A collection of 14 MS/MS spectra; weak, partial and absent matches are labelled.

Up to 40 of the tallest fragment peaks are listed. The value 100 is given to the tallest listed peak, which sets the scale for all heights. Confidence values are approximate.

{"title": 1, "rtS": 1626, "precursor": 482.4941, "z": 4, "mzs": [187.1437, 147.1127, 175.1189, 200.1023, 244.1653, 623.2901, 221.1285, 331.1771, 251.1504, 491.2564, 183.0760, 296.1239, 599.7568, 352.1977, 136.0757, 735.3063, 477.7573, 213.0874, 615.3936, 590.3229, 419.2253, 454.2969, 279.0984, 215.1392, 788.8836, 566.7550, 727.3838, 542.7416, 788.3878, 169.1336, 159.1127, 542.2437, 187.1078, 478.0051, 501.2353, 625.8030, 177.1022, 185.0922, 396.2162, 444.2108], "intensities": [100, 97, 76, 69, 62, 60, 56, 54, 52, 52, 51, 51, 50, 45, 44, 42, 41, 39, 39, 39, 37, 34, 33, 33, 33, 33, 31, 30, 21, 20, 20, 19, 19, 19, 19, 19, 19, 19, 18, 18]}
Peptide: TLHPDLGTDKDKEQW(ox)K (confidence 0.40)
Peak labels: y1 = 147.1127; a2 = 187.1437; b2 = 215.1392; y2-H2O = 331.1771; b3 = 352.1977; y10(2+) = 625.8030; y13(2+) = 788.3878; y13(2+) 13C = 788.8836

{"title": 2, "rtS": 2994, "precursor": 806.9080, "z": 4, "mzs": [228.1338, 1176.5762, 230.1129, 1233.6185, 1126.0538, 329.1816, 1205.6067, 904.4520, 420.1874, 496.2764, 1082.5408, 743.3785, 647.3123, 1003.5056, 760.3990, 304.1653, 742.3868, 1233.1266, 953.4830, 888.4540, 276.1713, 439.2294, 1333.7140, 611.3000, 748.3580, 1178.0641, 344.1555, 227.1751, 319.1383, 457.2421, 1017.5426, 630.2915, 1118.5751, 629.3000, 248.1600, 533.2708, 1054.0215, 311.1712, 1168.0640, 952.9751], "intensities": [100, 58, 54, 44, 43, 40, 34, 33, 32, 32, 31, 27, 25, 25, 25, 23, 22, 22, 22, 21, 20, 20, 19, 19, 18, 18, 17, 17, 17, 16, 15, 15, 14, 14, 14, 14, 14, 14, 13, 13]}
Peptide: INTQW(kyn)LLTSGTTEANAWKSTLVGHDTFTK (confidence 0.90)
Peak labels: internal-LL = 227.1751; b2 = 228.1338; internal-TQ = 230.1129; y2 = 248.1600; internal-W(kyn)L-CO = 276.1713; internal-W(kyn)L = 304.1653; b3-H2O = 311.1712; internal-QW(kyn) = 319.1383; b3 = 329.1816; internal-NTQ = 344.1555; internal-TQW(kyn) = 420.1874; b4-H2O = 439.2294; b4 = 457.2421; y4 = 496.2764; internal-TQW(kyn)L = 533.2708; y5 = 611.3000; b5-H2O = 629.3000; b5-NH3 = 630.2915; b5 = 647.3123; b6-H2O = 742.3868; b6-NH3 = 743.3785; y6 = 748.3580; b6 = 760.3990; y16(2+) = 888.4540; y8 = 904.4520; y17(2+) = 952.9751; y17(2+) 13C = 953.4830; y18(2+) = 1003.5056; y9 = 1017.5426; b19(2+) = 1054.0215; y20(2+) = 1082.5408; b10 = 1118.5751; y21(2+) = 1126.0538; y22-NH3(2+) = 1168.0640; y22(2+) = 1176.5762; y11 = 1205.6067; y23(2+) = 1233.1266; y23(2+) 13C = 1233.6185; y12 = 1333.7140

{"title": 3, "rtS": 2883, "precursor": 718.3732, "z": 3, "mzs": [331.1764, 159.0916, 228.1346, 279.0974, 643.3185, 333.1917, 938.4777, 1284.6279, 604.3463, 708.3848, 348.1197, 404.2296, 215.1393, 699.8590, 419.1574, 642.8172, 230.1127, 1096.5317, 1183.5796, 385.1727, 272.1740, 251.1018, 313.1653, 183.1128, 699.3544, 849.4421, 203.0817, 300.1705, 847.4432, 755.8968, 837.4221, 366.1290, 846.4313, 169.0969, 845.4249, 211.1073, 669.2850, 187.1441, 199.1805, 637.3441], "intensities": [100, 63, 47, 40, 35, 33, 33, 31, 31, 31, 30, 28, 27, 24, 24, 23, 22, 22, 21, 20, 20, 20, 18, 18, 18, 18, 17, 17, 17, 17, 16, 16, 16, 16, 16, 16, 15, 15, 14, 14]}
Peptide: (cam)-QSLAQAAAQEAGTLLDAGQPR (confidence 0.25); QSLAQAAAQE(cam)AGTLLDAGQPR (confidence 0.05)
The peaks do not settle the modification site.
Peak labels (first sequence): y2 = 272.1740; y6 = 643.3185; b12 = 1183.5796; b13 = 1284.6279

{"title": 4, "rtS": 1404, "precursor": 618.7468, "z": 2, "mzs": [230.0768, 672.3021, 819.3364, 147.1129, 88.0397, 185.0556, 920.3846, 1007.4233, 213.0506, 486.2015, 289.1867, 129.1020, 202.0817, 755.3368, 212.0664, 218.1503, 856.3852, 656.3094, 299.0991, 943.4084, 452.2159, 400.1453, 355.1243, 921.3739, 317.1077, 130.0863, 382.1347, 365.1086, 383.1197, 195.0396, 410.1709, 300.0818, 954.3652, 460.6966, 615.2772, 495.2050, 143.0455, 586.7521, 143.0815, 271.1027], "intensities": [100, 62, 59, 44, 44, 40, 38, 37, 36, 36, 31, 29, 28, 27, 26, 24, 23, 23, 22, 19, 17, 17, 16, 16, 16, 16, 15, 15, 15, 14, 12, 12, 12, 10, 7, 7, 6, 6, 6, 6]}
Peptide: DNSTM(ox)GYM(diox)AAK (confidence 0.90)
Peak labels: a1 = 88.0397; y1-H2O = 129.1020; y1-NH3 = 130.0863; internal-AA = 143.0815; y1 = 147.1129; a2 = 202.0817; b2-H2O = 212.0664; b2-NH3 = 213.0506; y2 = 218.1503; b2 = 230.0768; y3 = 289.1867; b3-H2O = 299.0991; b3-NH3 = 300.0818; b3 = 317.1077; b4-H2O = 400.1453; y7(2+) = 410.1709; y4 = 452.2159; y8(2+) = 460.6966; y9-H2O(2+) = 495.2050; y5 = 615.2772; y6 = 672.3021; y7-CH4SO = 755.3368; y7 = 819.3364; y8-CH4SO = 856.3852; y8 = 920.3846; y9 = 1007.4233

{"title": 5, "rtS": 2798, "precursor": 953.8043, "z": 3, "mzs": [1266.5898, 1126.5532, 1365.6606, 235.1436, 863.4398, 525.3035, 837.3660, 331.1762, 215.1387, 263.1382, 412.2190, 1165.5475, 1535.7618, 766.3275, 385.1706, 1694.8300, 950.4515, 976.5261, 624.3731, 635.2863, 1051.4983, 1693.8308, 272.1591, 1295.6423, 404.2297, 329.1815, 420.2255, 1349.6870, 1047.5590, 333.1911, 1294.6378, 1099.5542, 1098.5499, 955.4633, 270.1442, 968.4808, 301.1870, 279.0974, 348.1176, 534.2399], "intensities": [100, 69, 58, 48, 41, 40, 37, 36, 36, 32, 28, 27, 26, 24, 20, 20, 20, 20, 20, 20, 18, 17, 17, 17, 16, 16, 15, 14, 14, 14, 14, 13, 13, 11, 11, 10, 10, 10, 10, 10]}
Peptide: YVLTGRYDSAPATDGSGTALGW(ox)TVAWK (confidence 0.35)
Peak labels: a2 = 235.1436; b2 = 263.1382; internal-PAT = 270.1442; internal-LTG = 272.1591; y2 = 333.1911; internal-PATD = 385.1706; y3 = 404.2297; y7 = 863.4398; b8 = 968.4808; y8 = 976.5261; y9 = 1047.5590; a10 = 1098.5499; a10 13C = 1099.5542; b10 = 1126.5532; b12 = 1294.6378; b12 13C = 1295.6423; y13 = 1349.6870

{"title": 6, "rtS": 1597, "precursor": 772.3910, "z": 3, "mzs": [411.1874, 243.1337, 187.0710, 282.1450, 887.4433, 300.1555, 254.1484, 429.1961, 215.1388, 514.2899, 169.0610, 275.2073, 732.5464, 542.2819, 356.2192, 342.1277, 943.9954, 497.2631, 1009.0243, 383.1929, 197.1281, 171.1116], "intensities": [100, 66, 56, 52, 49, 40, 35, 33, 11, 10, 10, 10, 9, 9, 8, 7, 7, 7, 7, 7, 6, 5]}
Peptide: not identified

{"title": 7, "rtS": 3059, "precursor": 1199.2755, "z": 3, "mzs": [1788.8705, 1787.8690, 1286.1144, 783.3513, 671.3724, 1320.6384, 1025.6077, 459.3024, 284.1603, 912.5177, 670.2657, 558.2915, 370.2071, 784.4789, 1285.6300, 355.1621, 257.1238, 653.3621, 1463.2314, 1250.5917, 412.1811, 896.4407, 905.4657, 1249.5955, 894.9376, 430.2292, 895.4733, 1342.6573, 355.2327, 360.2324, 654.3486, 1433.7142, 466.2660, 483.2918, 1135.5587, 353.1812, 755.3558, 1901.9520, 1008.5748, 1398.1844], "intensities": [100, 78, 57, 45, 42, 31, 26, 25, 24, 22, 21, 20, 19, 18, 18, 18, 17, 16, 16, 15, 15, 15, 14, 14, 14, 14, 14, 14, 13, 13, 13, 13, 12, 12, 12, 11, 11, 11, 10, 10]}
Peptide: STLQQLLQLPQGEEEIPEQ(deam)IANTETTEDVKGR (confidence 0.85)
Peak labels: internal-QQ = 257.1238; b3-H2O = 284.1603; internal-QLL = 355.2327; y3 = 360.2324; internal-LQQ = 370.2071; internal-PQGE = 412.1811; b4 = 430.2292; y4 = 459.3024; internal-LQQL = 483.2918; b5 = 558.2915; b6-H2O = 653.3621; b6-NH3 = 654.3486; internal-PQGEEE = 670.2657; b6 = 671.3724; y16(2+) = 894.9376; b8-NH3 = 895.4733; y8 = 905.4657; b8 = 912.5177; b9-NH3 = 1008.5748; b9 = 1025.6077; y10 = 1135.5587; y11 = 1249.5955; y11 13C = 1250.5917; y23(2+) = 1286.1144; y12 = 1320.6384; y24(2+) = 1342.6573; y25-NH3(2+) = 1398.1844; y13 = 1433.7142; y26(2+) = 1463.2314; y16 = 1788.8705; y17 = 1901.9520

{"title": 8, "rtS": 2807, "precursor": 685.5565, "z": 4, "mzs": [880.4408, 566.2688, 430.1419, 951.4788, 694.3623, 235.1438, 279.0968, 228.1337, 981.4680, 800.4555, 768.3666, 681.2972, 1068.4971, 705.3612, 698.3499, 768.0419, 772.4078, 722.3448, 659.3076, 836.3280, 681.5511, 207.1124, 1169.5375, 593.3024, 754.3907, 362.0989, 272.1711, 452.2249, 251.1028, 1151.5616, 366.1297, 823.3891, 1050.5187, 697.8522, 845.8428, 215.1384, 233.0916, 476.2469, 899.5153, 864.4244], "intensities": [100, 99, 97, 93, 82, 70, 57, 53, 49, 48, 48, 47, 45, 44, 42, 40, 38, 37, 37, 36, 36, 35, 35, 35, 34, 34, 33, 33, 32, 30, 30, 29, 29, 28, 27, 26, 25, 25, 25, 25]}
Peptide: YDSAPATDGSGTALGWTVAWKNNYR plus a calcium ion in place of two protons (+37.947 Da), site not determined (confidence 0.40)
Peak labels: a2 = 251.1028; b2 = 279.0968; b3 = 366.1297; y3 = 452.2249; y7(2+) = 476.2469; y4 = 566.2688; precursor-NH3(4+) = 681.2972; precursor-NH3(4+) 13C = 681.5511; y5 = 694.3623; y11(2+) = 697.8522; y11(2+) 13C = 698.3499; y12(2+) = 754.3907; y6 = 880.4408; y7 = 951.4788

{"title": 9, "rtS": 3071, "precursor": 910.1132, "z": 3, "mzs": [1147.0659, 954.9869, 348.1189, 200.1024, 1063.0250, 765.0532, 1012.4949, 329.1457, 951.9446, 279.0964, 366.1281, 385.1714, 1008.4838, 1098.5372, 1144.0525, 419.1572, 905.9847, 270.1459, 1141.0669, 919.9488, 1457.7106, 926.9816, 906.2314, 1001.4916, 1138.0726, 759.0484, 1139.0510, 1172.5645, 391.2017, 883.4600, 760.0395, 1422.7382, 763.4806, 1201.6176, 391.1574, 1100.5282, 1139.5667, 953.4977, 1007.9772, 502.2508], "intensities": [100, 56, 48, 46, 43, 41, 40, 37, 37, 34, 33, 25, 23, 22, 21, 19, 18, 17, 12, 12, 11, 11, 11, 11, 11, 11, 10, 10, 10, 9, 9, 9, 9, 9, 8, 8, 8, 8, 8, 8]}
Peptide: AQELSALLGC(cam)EVDADQ(deam)VILSHSPM(ox)K (confidence 0.70)
Peak labels: b2 = 200.1024; b3 = 329.1457; y3 = 391.2017; y17(2+) = 951.9446; y18(2+) = 1008.4838; y20(2+) = 1100.5282; y10-NH3 = 1139.5667; y21(2+) = 1144.0525; b11 = 1172.5645; b14 = 1457.7106

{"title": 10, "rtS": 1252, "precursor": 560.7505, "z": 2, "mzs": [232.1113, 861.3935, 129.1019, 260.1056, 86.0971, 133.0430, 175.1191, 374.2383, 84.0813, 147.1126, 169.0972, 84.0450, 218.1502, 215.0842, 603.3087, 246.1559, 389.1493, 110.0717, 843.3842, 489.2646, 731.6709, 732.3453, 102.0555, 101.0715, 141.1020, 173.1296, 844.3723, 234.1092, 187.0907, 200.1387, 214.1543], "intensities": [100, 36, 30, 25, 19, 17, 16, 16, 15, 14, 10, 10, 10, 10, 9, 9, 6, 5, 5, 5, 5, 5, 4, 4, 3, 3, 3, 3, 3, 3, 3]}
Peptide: C(cam)VEENN(deam)GVAK (confidence 0.98)
Peak labels: imm E-H2O = 84.0450; imm K-NH3 = 84.0813; imm E = 102.0555; y1-H2O = 129.1019; a1 = 133.0430; y1 = 147.1126; y2-H2O = 200.1387; y2 = 218.1502; a2 = 232.1113; b2 = 260.1056; y4 = 374.2383; b3 = 389.1493; y5 = 489.2646; y6 = 603.3087; y7 = 732.3453; y8-H2O = 843.3842; y8-NH3 = 844.3723; y8 = 861.3935

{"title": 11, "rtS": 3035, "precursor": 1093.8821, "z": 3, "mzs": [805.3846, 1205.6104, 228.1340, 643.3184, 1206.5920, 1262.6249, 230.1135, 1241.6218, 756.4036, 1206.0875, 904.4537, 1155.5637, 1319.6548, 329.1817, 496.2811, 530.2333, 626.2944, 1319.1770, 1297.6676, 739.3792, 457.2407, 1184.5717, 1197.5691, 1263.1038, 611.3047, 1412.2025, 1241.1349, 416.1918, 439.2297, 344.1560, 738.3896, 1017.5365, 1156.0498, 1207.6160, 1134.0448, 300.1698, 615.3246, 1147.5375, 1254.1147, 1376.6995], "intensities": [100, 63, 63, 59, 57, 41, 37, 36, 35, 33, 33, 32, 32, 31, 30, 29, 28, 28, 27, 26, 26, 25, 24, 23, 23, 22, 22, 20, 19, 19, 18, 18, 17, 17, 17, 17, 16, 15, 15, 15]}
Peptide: VAGINACGRGPFSEISAFKTCLPGFPGAPCAIK (confidence 0.40)
Peak labels: b3 = 228.1340; b7-H2O = 611.3047; y8-NH3 = 739.3792; y8 = 756.4036; y18(2+) = 904.4537; y22-NH3(2+) = 1134.0448; b25-NH3(2+) = 1254.1147; b25(2+) = 1262.6249; y25(2+) = 1297.6676

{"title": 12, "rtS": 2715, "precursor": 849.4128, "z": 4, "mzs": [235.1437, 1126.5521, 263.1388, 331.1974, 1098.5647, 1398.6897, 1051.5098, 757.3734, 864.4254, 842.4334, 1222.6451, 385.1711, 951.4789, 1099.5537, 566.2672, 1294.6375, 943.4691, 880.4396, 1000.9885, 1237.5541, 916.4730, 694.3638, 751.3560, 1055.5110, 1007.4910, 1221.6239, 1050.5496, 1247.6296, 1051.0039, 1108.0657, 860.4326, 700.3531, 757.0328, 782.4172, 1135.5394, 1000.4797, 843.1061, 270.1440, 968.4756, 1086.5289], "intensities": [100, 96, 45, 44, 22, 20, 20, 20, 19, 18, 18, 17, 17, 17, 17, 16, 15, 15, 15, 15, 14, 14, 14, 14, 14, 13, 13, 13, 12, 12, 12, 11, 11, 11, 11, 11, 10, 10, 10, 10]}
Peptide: YVLTGRYDSAPATDGSGTALGW(kyn)TVAWKNNYR (confidence 0.40)
Peak labels: a2 = 235.1437; b2 = 263.1388; internal-PAT = 270.1440; internal-PATD = 385.1711; y4 = 566.2672; y5 = 694.3638; y21(3+) = 757.0328; y21(3+) 13C = 757.3734; y14(2+) = 842.4334; y6 = 880.4396; y7 = 951.4789; b8 = 968.4756; y18(2+) = 1000.4797; y18(2+) 13C = 1000.9885; y8 = 1050.5496; y19(2+) = 1051.0039; y19(2+) 13C = 1051.5098; b9 = 1055.5110; y20(2+) = 1086.5289; b10 = 1126.5521; b12 = 1294.6375; y11 = 1398.6897

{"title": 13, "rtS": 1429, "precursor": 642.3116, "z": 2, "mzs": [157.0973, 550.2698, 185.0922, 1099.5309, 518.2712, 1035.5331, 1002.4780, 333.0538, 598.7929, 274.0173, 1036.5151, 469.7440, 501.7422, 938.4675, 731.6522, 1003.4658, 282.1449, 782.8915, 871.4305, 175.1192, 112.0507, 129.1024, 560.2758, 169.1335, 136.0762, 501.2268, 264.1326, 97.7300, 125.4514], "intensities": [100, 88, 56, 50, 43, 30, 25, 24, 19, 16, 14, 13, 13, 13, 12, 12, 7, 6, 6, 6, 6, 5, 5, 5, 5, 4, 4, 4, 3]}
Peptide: SPPPGM(ox)GLNQNR (confidence 0.30); SPPP(ox)GMGLNQNR (confidence 0.05)
The peaks do not settle the modification site.
Peak labels (first sequence): a2 = 157.0973; y1 = 175.1192; b2 = 185.0922; b3-H2O = 264.1326; b3 = 282.1449; y9-CH4SO(2+) = 469.7440; y9(2+) = 501.7422; y10-CH4SO(2+) = 518.2712; y10(2+) = 550.2698; y11(2+) = 598.7929; y9 = 1002.4780; y10-CH4SO = 1035.5331; y10 = 1099.5309

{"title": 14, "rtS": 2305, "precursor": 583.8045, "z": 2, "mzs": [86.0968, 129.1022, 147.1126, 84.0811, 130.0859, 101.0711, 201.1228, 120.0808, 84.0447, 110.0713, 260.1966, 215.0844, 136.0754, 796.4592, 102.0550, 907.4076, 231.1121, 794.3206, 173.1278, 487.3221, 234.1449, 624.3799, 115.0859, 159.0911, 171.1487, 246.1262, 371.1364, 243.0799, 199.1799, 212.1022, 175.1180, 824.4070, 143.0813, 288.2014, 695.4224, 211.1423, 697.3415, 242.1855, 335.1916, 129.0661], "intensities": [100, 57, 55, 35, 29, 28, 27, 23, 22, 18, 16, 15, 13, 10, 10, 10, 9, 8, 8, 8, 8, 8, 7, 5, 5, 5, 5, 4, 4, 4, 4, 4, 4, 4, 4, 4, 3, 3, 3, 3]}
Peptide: C(pyrocam)VQTAHNILK (confidence 0.75)
Peak labels: imm Q-NH3 = 84.0447; imm K-NH3 = 84.0811; imm L/I = 86.0968; imm Q = 101.0711; imm H = 110.0713; y1-H2O = 129.1022; y1-NH3 = 130.0859; y1 = 147.1126; a2 = 215.0844; y2-H2O = 242.1855; b2 = 243.0799; y2 = 260.1966; b3 = 371.1364; y4 = 487.3221; y5 = 624.3799; y6 = 695.4224; b7 = 794.3206; y7 = 796.4592; b8 = 907.4076

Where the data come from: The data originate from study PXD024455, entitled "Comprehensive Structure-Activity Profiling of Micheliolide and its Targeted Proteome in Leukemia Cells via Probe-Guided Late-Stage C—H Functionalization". Source organism: Homo sapiens. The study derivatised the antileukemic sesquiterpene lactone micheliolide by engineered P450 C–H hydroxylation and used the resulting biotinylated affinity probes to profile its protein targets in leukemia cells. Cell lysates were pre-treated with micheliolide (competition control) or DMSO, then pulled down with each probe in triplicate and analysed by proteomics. Cleavage enzyme: trypsin. Mass spectrometer Q Exactive Plus, fragmentation HCD.